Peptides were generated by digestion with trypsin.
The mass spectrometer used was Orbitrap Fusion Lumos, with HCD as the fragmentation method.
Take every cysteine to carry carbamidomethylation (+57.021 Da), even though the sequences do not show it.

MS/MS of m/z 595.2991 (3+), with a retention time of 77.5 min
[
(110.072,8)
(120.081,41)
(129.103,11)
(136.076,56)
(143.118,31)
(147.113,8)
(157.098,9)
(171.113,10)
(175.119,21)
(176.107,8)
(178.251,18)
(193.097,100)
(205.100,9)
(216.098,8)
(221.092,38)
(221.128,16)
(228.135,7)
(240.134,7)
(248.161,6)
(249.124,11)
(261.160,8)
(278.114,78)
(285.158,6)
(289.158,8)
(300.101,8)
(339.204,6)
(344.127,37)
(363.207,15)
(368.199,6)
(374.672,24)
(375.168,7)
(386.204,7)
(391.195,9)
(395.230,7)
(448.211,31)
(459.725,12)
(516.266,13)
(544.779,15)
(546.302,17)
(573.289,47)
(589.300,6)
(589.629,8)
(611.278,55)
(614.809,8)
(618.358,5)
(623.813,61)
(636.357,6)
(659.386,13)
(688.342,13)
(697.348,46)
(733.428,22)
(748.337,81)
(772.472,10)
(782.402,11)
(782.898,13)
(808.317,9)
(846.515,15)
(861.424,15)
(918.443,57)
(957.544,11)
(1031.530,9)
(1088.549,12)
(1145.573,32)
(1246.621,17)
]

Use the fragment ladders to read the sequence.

The precursor m/z of 595.2991 at charge 3+ translates to a neutral mass of 1782.875 Da.

Take water plus a proton (19.018) as the start and read the y series from the C-terminus:
y1 175.119: +156.101 = R
y? 448.211: +273.092 = a mass that would fit S + W
y? 611.278: +163.067 = Y
y? 748.337: +137.059 = H
y? 861.424: +113.087 = L/I
y? 918.443: +57.019 = G
y? 1031.530: +113.087 = L/I
y? 1088.549: +57.019 = G
y? 1145.573: +57.024 = G
y? 1246.621: +101.048 = T
The whole peptide (MH+) lies 537.26 above the last y ion, matching an open gap

With a proton (1.007) as the starting point, the b ladder from the N-terminus reads:
b2 221.092: +220.085 = a mass that would fit G + Y
b3 278.114: +57.022 = G
b4 391.195: +113.081 = L/I

Across the two ladders, b 391.195 to the complement of y 1246.621: 147.07 = F

Reading, N- to C-terminus: (220.085 Da)GLFTGGLGLHY(273.092 Da)R (unresolved stretches are given as masses). L stands for leucine or isoleucine, which have the same mass.

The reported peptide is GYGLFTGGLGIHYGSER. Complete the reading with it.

- GY: calculated 220.085, observed 220.085
- GSE: calculated 273.096, observed 273.092
The whole peptide comes to 1782.869 Da, against 1782.875 measured.

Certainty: 0.99
Matched peaks: 175.119 (y1); 448.211 (y4); 611.278 (y5); 748.337 (y6); 374.672 (y6 2+); 861.424 (y7); 918.443 (y8); 459.725 (y8 2+); 1031.530 (y9); 516.266 (y9 2+); 1088.549 (y10); 544.779 (y10 2+); 1145.573 (y11); 573.289 (y11 2+); 1246.621 (y12); 623.813 (y12 2+); 782.402 (y15 2+); 221.092 (b2); 278.114 (b3); 391.195 (b4); 697.348 (b14 2+); 216.098 (y4-NH3 2+); 614.809 (y12-H2O 2+); 688.342 (b14-H2O 2+); 193.097 (a2); 143.118 (internal GL-CO); 171.113 (internal GL); 221.128 (internal FT-CO); 228.135 (internal GGL); 249.124 (internal FT); 261.160 (internal LF); 285.158 (internal GGLG); 110.072 (imm. H); 120.081 (imm. F); 136.076 (imm. Y); 782.898 (y15 2+ isotope)